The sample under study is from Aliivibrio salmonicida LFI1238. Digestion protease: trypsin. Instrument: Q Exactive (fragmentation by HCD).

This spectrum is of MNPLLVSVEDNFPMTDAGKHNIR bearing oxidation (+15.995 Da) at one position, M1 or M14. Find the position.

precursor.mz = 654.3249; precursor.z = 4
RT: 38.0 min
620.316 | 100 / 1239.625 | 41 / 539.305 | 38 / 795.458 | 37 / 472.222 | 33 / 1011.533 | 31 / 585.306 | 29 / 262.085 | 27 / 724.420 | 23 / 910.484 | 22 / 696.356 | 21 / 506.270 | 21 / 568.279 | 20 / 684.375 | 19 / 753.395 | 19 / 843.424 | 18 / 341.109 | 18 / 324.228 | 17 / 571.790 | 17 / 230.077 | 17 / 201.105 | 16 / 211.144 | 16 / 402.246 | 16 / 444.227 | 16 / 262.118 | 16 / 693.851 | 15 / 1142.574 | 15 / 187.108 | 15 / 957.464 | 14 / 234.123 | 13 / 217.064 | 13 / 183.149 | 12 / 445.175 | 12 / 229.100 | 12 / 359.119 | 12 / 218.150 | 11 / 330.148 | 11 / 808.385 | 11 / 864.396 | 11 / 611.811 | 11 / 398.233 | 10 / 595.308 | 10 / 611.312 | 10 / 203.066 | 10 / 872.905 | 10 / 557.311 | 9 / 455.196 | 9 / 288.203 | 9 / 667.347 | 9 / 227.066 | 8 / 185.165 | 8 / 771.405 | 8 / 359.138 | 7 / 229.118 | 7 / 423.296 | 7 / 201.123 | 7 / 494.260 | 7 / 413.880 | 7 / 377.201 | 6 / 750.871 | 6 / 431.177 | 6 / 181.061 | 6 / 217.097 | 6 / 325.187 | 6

b4 at 472.222, y11++ at 620.316 and y11 at 1239.625: consistent with M1, not with M14. The location is M1: M[+15.9949]NPLLVSVEDNFPMTDAGKHNIR.

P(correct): 0.99
Peak labels: 620.32 y11++ | 1239.63 y11 | 539.31 y4 | 795.46 y7 | 472.22 b4 | 1011.53 y9 | 585.31 b5 | 262.09 b2 | 724.42 y6 | 910.48 y8 | 506.27 y9++ | 568.28 b5-NH3 | 684.38 b6 | 753.40 b7-H2O | 341.11 EDN-H2O internal | 324.23 PLL internal | 571.79 y10++ | 230.08 DN internal | 201.11 PM-CO internal | 211.14 PL internal | 402.25 y3 | 444.23 a4 | 262.12 NF internal | 693.85 y12++ | 1142.57 y10 | 187.11 VS internal | 234.12 NF-CO internal | 183.15 PL-CO internal | 445.18 PMTD internal | 229.10 PM internal | 359.12 EDN internal | 330.15 PMT internal | 808.39 y14++ | 864.40 y15-NH3++ | 611.81 y11-H2O++ isotope | 398.23 y7++ | 611.31 y11-H2O++ | 872.91 y15++ | 557.31 a5 | 455.20 b4-NH3 | 288.20 y2 | 667.35 b6-NH3 | 771.41 b7 | 359.14 b3 | 229.12 VE internal | 423.30 PLLV internal | 201.12 VE-CO internal | 413.88 y11+++ | 750.87 y13++ | 431.18 SVED internal | 325.19 NPL internal